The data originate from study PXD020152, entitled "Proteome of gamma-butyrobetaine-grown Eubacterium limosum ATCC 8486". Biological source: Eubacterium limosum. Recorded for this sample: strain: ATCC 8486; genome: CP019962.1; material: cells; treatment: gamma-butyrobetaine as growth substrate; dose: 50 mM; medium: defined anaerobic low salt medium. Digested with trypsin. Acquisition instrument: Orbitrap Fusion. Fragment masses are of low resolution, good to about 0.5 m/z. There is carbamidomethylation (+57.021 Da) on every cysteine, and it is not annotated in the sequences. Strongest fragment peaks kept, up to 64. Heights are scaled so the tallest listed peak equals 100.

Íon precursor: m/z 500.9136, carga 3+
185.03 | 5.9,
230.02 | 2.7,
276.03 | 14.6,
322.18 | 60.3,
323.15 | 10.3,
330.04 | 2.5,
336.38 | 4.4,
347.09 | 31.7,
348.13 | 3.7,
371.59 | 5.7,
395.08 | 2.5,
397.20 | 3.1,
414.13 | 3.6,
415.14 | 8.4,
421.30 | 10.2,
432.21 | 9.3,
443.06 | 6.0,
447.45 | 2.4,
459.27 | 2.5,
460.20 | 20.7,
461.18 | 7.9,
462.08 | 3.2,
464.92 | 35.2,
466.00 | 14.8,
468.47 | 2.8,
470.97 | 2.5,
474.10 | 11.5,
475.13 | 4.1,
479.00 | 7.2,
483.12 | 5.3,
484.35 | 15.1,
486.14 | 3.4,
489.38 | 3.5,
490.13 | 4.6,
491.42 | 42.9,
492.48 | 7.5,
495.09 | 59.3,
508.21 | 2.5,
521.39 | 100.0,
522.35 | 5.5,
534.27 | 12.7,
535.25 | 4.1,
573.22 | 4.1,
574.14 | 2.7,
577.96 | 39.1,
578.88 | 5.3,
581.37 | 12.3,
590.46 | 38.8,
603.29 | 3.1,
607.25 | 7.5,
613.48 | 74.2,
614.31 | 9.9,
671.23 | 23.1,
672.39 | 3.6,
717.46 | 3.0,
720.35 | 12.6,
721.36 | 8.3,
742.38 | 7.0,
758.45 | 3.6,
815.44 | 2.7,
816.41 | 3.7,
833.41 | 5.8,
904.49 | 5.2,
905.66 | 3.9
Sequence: CDAIISVAHPDFR
Est. probability: 0.99
Next best: n/a
Modified residues: only the fixed ones; Chemical formula: C65H101N19O20S; Error: -0.1 ppm; Share of listed intensity explained: 69%; Backbone bonds with an ion: 9 of 12; Precursor neutral mass: 1499.719 Da
Marked peaks:
mz,ion
322.18,y2
534.27,y4
671.23,y5
742.38,y6
421.30,y7(2+)
464.92,y8(2+)
521.39,y9(2+)
577.96,y10(2+)
613.48,y11(2+)
276.03,b2
347.09,b3
460.20,b4
573.22,b5
484.35,b9(2+)
590.46,b11(2+)
581.37,b11-H2O(2+)
432.21,a4
495.09,prec-H2O(3+)
461.18,b4+i
535.25,y4+i
672.39,y5+i